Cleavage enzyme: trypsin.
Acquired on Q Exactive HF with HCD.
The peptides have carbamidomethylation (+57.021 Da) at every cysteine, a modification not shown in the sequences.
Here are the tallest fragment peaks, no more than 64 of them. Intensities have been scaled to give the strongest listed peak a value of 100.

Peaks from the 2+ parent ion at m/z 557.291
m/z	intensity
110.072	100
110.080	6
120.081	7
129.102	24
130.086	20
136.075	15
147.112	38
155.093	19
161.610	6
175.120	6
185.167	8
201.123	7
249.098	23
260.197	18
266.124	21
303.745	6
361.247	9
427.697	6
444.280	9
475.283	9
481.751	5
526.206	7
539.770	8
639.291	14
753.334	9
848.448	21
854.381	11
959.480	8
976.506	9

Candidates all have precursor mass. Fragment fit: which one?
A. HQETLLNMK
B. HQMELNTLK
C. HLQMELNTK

B, that is, HQMELNTLK. The number of matched b and y ions is 4 for A, 12 for B and 4 for C.

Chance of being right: 99%
Matched peaks:
| m/z | ion |
|---|---|
| 147.112 | y1 |
| 260.197 | y2 |
| 361.247 | y3 |
| 475.283 | y4 |
| 848.448 | y7 |
| 976.506 | y8 |
| 266.124 | b2 |
| 526.206 | b4 |
| 639.291 | b5 |
| 753.334 | b6 |
| 854.381 | b7 |
| 427.697 | b7^2+ |
| 129.102 | y1-H2O |
| 130.086 | y1-NH3 |
| 959.480 | y8-NH3 |
| 249.098 | b2-NH3 |
| 110.072 | Imm-H |